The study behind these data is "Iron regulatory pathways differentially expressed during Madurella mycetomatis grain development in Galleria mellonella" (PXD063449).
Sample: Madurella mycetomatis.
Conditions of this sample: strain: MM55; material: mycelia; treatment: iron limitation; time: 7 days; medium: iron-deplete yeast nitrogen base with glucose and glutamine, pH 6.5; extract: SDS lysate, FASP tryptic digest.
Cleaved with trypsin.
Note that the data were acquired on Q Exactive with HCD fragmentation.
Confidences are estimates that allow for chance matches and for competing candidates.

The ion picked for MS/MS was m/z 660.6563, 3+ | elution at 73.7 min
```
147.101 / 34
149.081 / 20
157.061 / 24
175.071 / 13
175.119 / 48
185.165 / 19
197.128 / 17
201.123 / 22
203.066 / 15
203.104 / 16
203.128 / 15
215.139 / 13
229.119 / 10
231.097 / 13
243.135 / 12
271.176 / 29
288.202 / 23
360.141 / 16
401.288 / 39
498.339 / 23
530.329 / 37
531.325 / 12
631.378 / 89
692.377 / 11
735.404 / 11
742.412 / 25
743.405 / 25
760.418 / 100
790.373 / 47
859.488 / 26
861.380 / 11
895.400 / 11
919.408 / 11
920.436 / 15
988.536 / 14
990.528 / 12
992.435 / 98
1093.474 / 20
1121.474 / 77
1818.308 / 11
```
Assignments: 175.119 = y1 +R; 288.202 = y2 +I; 401.288 = y3 +I; 530.329 = y4 +E; 631.378 = y5 +T; 760.418 = y6 +E; 859.488 = y7 +V; 988.536 = y8 +E; 203.066 = b2 +SD; 992.435 = b8; 1121.474 = b9 +E; 271.176 = y2-NH3; 742.412 = y6-H2O; 175.071 = a2; 1093.474 = a9; 201.123 = internal DL-CO; 203.104 = internal ET-CO; 215.139 = internal LE-CO; 229.119 = internal DL; 231.097 = internal ET; 243.135 = internal LE; 360.141 = internal ETE
Interpretation: SDLEREFDEVETEIIR (confidence 99%)
Bonds covered: 9 of 15